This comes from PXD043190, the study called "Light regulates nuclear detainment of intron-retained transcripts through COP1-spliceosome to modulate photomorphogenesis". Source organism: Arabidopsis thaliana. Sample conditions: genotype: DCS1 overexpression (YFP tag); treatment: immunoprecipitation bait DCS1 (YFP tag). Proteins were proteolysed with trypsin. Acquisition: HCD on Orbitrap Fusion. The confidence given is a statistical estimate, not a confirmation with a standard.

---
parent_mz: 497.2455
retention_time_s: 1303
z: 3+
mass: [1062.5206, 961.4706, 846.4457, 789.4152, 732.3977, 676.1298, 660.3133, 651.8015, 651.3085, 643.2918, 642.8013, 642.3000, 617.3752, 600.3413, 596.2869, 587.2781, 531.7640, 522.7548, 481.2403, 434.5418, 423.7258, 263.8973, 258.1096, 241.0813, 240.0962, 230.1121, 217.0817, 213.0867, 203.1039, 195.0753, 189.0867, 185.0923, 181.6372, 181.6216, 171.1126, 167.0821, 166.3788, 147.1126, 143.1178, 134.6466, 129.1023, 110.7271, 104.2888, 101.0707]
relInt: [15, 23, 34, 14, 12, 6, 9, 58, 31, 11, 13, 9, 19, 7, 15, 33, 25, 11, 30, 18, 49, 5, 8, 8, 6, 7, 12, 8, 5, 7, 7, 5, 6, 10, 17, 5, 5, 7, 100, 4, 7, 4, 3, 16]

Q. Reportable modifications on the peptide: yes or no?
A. Modifications to report: none.

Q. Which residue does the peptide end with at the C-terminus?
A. K = lysine.

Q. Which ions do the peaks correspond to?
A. 147.1126 y1, 617.3752 y5, 732.3977 y6, 789.4152 y7, 846.4457 y8, 423.7258 y8^2+, 961.4706 y9, 481.2403 y9^2+, 1062.5206 y10, 531.7640 y10^2+, 596.2869 y11^2+, 660.3133 y12^2+, 171.1126 b2, 129.1023 y1-H2O, 600.3413 y5-NH3, 522.7548 y10-H2O^2+, 587.2781 y11-H2O^2+, 651.3085 y12-H2O^2+, 651.8015 y12-NH3^2+, 143.1178 a2, 189.0867 int TD-CO, 217.0817 int TD, 230.1121 int QE-CO, 240.0962 int QE-H2O, 258.1096 int QE, 101.0707 immonium Q

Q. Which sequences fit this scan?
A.
1. GLQETDGGDSNRLK (0.99)

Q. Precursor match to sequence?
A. The error is -1.5 ppm relative to the theoretical m/z of 497.2462.

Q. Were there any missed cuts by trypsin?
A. 1 missed: after R12.

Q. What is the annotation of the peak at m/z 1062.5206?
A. m/z 1062.5206 is assigned as y10, that is, the last 10 residues (TDGGDSNRLK), charge 1+.